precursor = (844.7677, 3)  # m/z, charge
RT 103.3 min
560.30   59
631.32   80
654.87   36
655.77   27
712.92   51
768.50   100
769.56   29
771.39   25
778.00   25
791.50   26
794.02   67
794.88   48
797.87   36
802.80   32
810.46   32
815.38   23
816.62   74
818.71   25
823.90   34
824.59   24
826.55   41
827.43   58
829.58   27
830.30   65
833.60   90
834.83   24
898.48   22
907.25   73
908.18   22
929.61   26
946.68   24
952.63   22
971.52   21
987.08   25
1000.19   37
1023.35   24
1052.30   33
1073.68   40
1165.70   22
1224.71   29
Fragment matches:
768.50 → y8
833.60 → b7
631.32 → y7
907.25 → y17 2+
794.02 → y15 2+
560.30 → y6
826.55 → b14 2+
654.87 → y13 2+
1224.71 → b10
769.56 → y8 iso1
929.61 → b8-NH3
778.00 → y21 3+
987.08 → b17 2+
946.68 → b8
815.38 → b7-H2O
971.52 → y18 2+
Rank 1: [Carbamidomethyl]-SGENFKLLYDLADQLHAAVGASR [15%]; else SGE[Carbamidomethyl]NFKLLYDLADQLHAAVGASR [10%]; else SGENFK[Carbamidomethyl]LLYDLADQLHAAVGASR [10%]; else none of these [65%]

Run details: Sample from Mus musculus. Sample conditions: strain: C57BL/6J; material: soleus muscle; treatment: hypergravity. The protease here was trypsin. Data were collected on LTQ Orbitrap Elite. The fragment scans are low resolution (about ±0.5 m/z).